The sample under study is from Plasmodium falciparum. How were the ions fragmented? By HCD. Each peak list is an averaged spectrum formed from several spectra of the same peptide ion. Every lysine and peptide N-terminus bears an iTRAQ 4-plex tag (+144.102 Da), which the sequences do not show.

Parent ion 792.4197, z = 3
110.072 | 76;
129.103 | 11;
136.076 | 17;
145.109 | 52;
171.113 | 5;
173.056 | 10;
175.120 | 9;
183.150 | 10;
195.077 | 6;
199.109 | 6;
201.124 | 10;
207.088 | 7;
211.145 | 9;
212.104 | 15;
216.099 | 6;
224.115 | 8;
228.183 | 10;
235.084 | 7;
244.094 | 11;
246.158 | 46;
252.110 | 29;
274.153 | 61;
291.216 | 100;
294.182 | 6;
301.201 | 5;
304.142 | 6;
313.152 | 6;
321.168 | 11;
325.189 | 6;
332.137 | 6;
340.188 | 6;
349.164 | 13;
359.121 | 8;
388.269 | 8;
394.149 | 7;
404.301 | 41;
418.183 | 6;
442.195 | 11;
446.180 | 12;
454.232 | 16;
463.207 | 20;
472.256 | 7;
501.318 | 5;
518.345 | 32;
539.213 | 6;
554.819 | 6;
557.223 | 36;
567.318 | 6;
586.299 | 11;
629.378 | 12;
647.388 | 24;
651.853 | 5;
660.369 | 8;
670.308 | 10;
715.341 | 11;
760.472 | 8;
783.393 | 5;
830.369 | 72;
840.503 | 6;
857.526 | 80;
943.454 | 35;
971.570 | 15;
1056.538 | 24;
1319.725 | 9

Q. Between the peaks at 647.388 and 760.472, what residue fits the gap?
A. The distance between the peaks is 113.084, which fits the residue mass of leucine or isoleucine (L/I), 113.084.

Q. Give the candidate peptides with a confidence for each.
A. {"EPTNEDILPNHNPLENIK": "very strong"}

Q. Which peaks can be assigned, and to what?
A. y1+ = 291.216; y6+ = 857.526; immonium H = 110.072; b6+ = 830.369; b1+ = 274.153; tag ion = 145.109; a1+ = 246.158; y2+ = 404.301; internal-PTNED = 557.223; b7+ = 943.454; y3+ = 518.345; internal-NH = 252.110; y4+ = 647.388; b8+ = 1056.538; internal-PNHN = 463.207; internal-NPLE = 454.232; internal-PN = 212.104; y7+ = 971.570; internal-PNH = 349.164; y4-H2O+ = 629.378; b5+ = 715.341; internal-PTNE = 442.195; internal-NE = 244.094; b4+ = 586.299; internal-LP-CO = 183.150; internal-PTNEDI = 670.308; y10+ = 1319.725; internal-LP = 211.145; y5+ = 760.472; internal-NH-CO = 224.115; y10++ = 660.369; internal-NED = 359.121; b3+ = 472.256; y6-NH3+ = 840.503; internal-PLENI = 567.318; internal-PTN = 313.152; y8++ = 554.819; internal-PLE = 340.188; internal-LPN = 325.189; internal-TN = 216.099; internal-PT = 199.109; internal-PT-CO = 171.113; y10-NH3++ = 651.853; y3-NH3+ = 501.318

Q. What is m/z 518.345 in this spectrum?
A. m/z 518.345 is y3+: the last 3 residues (NIK), charge 1+.